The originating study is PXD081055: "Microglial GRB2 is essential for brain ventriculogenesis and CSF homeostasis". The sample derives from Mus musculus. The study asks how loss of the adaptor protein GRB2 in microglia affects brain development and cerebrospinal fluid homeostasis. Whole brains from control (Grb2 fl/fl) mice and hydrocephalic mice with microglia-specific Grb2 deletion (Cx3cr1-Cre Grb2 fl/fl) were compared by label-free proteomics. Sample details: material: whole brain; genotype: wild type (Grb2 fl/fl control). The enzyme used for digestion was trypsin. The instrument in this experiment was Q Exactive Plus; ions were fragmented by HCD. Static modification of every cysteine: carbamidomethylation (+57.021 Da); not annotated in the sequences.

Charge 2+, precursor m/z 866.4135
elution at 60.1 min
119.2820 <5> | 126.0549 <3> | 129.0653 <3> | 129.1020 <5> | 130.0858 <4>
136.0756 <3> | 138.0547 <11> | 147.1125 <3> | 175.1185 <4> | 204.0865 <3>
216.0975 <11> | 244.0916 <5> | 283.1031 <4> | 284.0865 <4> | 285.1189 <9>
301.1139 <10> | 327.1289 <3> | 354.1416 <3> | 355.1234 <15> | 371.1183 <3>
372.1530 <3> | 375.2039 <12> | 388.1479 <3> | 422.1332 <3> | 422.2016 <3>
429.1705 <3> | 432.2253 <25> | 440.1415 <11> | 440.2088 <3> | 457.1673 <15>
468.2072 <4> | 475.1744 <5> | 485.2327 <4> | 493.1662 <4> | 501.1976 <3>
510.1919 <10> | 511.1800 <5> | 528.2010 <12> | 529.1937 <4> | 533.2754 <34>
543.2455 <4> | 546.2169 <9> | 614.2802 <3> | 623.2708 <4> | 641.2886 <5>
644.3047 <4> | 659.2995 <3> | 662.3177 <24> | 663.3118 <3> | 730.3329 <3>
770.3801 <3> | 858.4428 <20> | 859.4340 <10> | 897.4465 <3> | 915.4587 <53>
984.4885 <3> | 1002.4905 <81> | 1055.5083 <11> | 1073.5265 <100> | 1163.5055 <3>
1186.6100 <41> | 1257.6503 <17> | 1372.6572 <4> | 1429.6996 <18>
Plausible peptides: {"SSQGDALASGPVETGPMK": "99%"}
Theoretical neutral mass: 1730.8145 Da
Precursor error: -1.2 ppm
Share of listed intensity explained: 79%
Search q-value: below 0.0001
Protein: Serine/threonine-protein kinase mTOR (Mtor, Q9JLN9)
Residues: 1239-1256
Protein's organism: Mus musculus
Measured neutral mass: 1730.812 Da
Residues whose order the peaks leave open: S1-Q3, P11-V12, P16-M17
Identified fragments: 129.10 = y1-H2O+ | 130.09 = y1-NH3+ | 147.11 = y1+ | 216.10 = internal SQ | 244.09 = internal GDA | 285.12 = b3-H2O+ | 301.11 = internal QGD | 372.15 = internal QGDA | 375.20 = y3+ | 388.15 = internal SQGD | 432.23 = y4+ | 457.17 = b5-H2O+ | 475.17 = b5+ | 528.20 = b6-H2O+ | 529.19 = b6-NH3+ | 533.28 = y5+ | 546.22 = b6+ | 641.29 = b7-H2O+ | 644.30 = y6-H2O+ | 659.30 = b7+ | 662.32 = y6+ | 730.33 = b8+ | 770.38 = y16-H2O++ | 858.44 = y8+ | 897.45 = y9-H2O+ | 915.46 = y9+ | 984.49 = y10-H2O+ | 1002.49 = y10+ | 1055.51 = y11-H2O+ | 1073.53 = y11+ | 1186.61 = y12+ | 1257.65 = y13+ | 1372.66 = y14+ | 1429.70 = y15+